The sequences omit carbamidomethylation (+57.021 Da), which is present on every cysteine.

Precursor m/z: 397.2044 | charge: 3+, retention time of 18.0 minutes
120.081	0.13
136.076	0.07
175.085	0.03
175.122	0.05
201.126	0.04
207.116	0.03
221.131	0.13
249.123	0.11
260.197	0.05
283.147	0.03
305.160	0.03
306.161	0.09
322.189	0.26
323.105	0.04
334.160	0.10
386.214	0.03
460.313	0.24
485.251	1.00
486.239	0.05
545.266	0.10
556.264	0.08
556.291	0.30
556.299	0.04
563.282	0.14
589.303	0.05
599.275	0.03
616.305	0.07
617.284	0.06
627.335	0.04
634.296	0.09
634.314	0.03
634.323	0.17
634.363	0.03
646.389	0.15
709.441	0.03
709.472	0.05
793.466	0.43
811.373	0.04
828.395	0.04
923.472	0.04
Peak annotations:
| m/z | ion |
|---|---|
| 485.251 | y3 |
| 556.291 | y4 |
| 322.189 | y2 |
| 634.323 | b6 |
| 563.282 | b5 |
| 120.081 | immonium F |
| 221.131 | a2 |
| 249.123 | b2 |
| 545.266 | b5-H2O |
| 616.305 | b6-H2O |
| 136.076 | immonium Y |
| 617.284 | b6-NH3 |
| 175.122 | y1 |
| 828.395 | y7 |
| 811.373 | y7-NH3 |
| 201.126 | internal-IS |
| 627.335 | y5 |
| 923.472 | y8-H2O |
| 305.160 | y2-NH3 |
Possible identities:
1. TFISNAAYFR: 99%
Modifications: none
Theoretical neutral mass: 1188.5928 Da
Precursor mass error: -1.2 ppm
Matched intensity: 62%
Bonds covered: 7 of 9
Observed mass: 1188.591 Da
Order not fixed by the main ion series: T1-F2, S4-N5

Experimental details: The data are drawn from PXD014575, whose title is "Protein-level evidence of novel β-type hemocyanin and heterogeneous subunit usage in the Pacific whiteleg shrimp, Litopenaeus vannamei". organism=Penaeus vannamei. Sample conditions: material: hemolymph. The digestion used trypsin. For these measurements the instrument was TripleTOF 5600.